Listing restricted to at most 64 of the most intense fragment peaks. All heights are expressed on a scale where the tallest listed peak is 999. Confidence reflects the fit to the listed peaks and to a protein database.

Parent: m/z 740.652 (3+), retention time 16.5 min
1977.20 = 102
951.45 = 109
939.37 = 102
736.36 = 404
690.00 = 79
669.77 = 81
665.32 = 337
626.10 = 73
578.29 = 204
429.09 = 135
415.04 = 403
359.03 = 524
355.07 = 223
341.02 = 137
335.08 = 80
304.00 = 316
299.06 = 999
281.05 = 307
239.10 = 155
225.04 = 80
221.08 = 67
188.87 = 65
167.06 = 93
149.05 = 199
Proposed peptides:
1. HLNGEEDGSSDQSQASGTTSGR, tentative, 60%
Measured neutral mass: 2218.934 Da
Labelled peaks:
  578.29 y6
  665.32 y7
  669.77 b13-H2O++
  736.36 y8
  951.45 y10

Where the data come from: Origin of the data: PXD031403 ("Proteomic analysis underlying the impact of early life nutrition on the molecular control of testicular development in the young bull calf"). In terms of species, the sample is from Bos taurus. Proteolytic enzyme: trypsin. Mass spectrometer: Q Exactive. Fragmentation method: HCD.